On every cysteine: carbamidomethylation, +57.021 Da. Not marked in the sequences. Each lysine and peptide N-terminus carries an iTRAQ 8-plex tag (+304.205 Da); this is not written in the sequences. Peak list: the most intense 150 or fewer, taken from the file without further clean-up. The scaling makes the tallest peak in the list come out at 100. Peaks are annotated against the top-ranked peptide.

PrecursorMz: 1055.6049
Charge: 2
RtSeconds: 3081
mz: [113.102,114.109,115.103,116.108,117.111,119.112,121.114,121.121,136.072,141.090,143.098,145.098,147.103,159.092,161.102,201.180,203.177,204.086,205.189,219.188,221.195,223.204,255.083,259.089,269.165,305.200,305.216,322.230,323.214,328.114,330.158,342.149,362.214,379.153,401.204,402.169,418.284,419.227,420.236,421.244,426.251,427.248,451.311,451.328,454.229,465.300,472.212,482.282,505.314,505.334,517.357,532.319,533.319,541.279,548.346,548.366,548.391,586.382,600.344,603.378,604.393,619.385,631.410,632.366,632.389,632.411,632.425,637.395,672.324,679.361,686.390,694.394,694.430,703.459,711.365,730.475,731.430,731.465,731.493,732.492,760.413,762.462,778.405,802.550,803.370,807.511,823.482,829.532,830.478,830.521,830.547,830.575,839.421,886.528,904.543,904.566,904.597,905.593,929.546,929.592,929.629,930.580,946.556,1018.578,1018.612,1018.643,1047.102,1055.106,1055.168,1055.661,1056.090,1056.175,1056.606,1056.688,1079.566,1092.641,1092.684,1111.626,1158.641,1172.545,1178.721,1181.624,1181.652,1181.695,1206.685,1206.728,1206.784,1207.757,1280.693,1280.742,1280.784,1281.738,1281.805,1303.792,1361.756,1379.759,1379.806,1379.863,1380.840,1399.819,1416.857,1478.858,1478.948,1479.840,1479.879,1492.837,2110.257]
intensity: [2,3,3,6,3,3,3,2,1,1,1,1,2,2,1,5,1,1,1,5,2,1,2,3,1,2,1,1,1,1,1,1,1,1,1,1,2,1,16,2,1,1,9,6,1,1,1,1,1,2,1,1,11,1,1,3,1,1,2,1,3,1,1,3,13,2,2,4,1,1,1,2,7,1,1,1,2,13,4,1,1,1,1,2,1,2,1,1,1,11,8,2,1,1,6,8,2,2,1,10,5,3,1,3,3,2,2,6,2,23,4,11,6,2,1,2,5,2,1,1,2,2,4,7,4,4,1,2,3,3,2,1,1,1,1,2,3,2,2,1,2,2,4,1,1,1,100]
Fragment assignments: 451.31: y1, 637.40: y2, 694.43: y3, 807.51: y4, 904.57: y5, 1018.61: y6, 1181.65: y7, 1280.74: y8, 1379.81: y9, 1478.86: y10, 420.24: b1, 533.32: b2, 632.39: b3, 731.47: b4, 830.52: b5, 929.59: b6, 1092.64: b7, 1206.69: b8, 1416.86: b10, 619.39: y2-H2O, 632.37: y8-NH3++, 731.43: y10-NH3++, 1399.82: b10-NH3, 505.33: a2, 604.39: a3, 703.46: a4, 1047.10: precursor-NH3++, 136.07: Y immonium, 159.09: W immonium, 113.10: tag reporter, 114.11: tag reporter, 115.10: tag reporter, 116.11: tag reporter, 117.11: tag reporter, 119.11: tag reporter, 121.11: tag reporter, 121.12: tag reporter, 1281.74: y8 M+1
Likeliest peptide: DLVVVVYNPLGWK
Certainty: confident
Other candidates: n/a
Monoisotopic mass: 2109.2448 Da
Share of listed intensity explained: 33%
Order taken from the database: none

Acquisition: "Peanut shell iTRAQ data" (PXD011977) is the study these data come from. The sample analysed here came from Arachis hypogaea. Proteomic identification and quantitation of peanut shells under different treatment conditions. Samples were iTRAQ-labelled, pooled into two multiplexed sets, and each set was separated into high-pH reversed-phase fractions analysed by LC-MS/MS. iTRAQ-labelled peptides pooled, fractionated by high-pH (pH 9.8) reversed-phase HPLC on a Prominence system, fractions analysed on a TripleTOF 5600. Sample conditions: run type: fraction series; material: shell; extract: high-pH reversed-phase peptide fraction; itraq channels: mixed treatment conditions. Proteolytic enzyme: trypsin. Spectrometer: TripleTOF 5600.